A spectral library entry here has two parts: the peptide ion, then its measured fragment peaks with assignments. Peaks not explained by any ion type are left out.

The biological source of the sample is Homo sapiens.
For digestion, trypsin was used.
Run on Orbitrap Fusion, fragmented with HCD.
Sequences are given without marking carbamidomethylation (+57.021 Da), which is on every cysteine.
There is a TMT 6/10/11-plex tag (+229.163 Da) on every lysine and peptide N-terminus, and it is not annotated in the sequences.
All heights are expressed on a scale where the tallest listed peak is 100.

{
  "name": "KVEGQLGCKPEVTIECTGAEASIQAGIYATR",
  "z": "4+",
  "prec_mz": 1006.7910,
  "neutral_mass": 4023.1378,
  "peakList": [[879.469, 100, "y8"], [1079.585, 87, "y10"], [751.410, 68, "y7"], [786.122, 68, "b15(3+)"], [1150.622, 62, "y11"], [1178.680, 56, "b15(2+)"], [680.373, 54, "y6"], [958.850, 52, "b20(3+)"], [1279.663, 46, "y12"], [992.553, 42, "y9"], [705.414, 41, "b13(3+)"], [892.156, 40, "b18(3+)"], [915.835, 39, "b19(3+)"], [844.511, 38, "b9(2+)"], [1407.723, 36, "y14"], [1057.618, 33, "b13(2+)"], [1114.158, 31, "b14(2+)"], [743.108, 28, "b14(3+)"], [510.267, 25, "y4"], [1508.778, 23, "y15"], [671.731, 22, "b12(3+)"], [839.466, 22, "b16(3+)"], [982.530, 21, "b21(3+)"], [1373.250, 17, "b19(2+)"], [957.562, 16, "b11(2+)"], [638.710, 16, "b11(3+)"], [230.170, 16, "tag ion"], [1350.697, 16, "y13"], [1258.696, 15, "b16(2+)"], [1437.772, 15, "b20(2+)"], [873.152, 14, "b17(3+)"], [1337.731, 13, "b18(2+)"], [862.441, 11, "y8-NH3"], [1669.800, 11, "y16 iso1"], [175.119, 10, "y1"], [347.204, 10, "y3"], [557.356, 10, "b6(2+)"], [1309.216, 10, "b17(2+)"], [500.814, 10, "b5(2+)"], [1002.541, 9, "parent-NH3(4+)"], [1668.803, 9, "y16"], [1516.807, 8, "b22(2+)"], [1105.161, 8, "b14-H2O(2+)"], [1049.103, 8, "b13-NH3(2+)"], [1797.851, 8, "y17"], [1507.799, 8, "b22-H2O(2+)"], [623.353, 8, "y5"], [1011.541, 8, "b22(3+)"]]
}
Match confidence: 99%

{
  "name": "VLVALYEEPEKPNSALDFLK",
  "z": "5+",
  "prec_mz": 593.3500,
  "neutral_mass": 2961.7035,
  "peakList": [[376.275, 100, "y1"], [725.513, 63, "b5"], [612.428, 63, "b4"], [489.360, 48, "y2"], [136.076, 46, "Imm-Y"], [120.081, 29, "Imm-F"], [751.455, 26, "y4"], [230.170, 25, "tag ion"], [541.391, 25, "b3"], [584.360, 21, "PEK internal"], [636.428, 21, "y3"], [442.322, 14, "b2"], [888.576, 12, "b6"], [293.113, 10, "YE internal"], [865.510, 8, "b11(2+)"], [1017.619, 8, "b7"], [212.103, 7, "PN internal"], [329.239, 7, "b1"], [265.117, 6, "YE-CO internal"], [1146.664, 6, "b8"], [259.092, 6, "EE internal"], [598.283, 5, "PNSALD internal"], [102.055, 5, "Imm-E"], [299.134, 5, "PNS internal"], [909.035, 5, "y12(2+)"], [697.519, 5, "a5"], [281.124, 4, "PNS-H2O internal"], [227.102, 4, "EP internal"], [487.309, 4, "EK internal"], [713.404, 4, "EPEK internal"]]
}
Match confidence: 99%

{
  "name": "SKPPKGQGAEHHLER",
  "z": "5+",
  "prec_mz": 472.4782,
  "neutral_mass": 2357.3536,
  "peakList": [[110.071, 100, "Imm-H"], [277.656, 52, "y4(2+)"], [556.673, 51, "b10(3+)"], [417.245, 50, "y3"], [554.304, 41, "y4"], [175.119, 31, "y1"], [230.170, 25, "tag ion"], [834.508, 19, "b10(2+)"], [513.658, 19, "b9(3+)"], [602.359, 19, "b11(3+)"], [346.185, 15, "y5(2+)"], [489.979, 14, "b8(3+)"], [304.161, 10, "y2"], [337.734, 9, "b2(2+)"], [691.361, 9, "y5"], [769.984, 6, "b9(2+)"], [251.150, 5, "HL internal"], [223.155, 5, "HL-CO internal"], [112.087, 4, "Imm-R-NH3"], [537.278, 4, "y4-NH3"], [674.459, 4, "b2"], [275.125, 4, "HH internal"], [469.074, 4, "parent-NH3(5+)"], [948.468, 4, "y8"], [562.308, 4, "y13(3+)"]]
}
Match confidence: 99%

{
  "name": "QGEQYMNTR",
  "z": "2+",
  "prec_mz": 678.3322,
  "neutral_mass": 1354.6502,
  "peakList": [[998.436, 100, "y8"], [835.417, 88, "b5"], [230.170, 78, "tag ion"], [669.820, 68, "parent-NH3(2+)"], [672.352, 68, "b4"], [175.119, 55, "y1"], [544.293, 48, "b3"], [966.455, 47, "b6"], [358.229, 47, "b1"], [1080.497, 40, "b7"], [812.374, 38, "y6"], [136.076, 28, "Imm-Y"], [330.234, 26, "a1"], [669.329, 22, "parent-H2O(2+)"], [259.140, 20, "y2-NH3"], [807.419, 17, "a5"], [373.182, 16, "y3-NH3"], [104.053, 16, "Imm-M"], [516.297, 16, "a3"], [158.092, 13, "y1-NH3"], [684.314, 12, "y5"], [941.416, 11, "y7"], [938.464, 11, "a6"], [415.250, 10, "b2"], [216.097, 10, "NT internal"], [390.209, 10, "y3"], [795.348, 10, "y6-NH3"], [644.354, 10, "a4"], [276.166, 9, "y2"], [949.429, 6, "b6-NH3"]]
}
Match confidence: 99%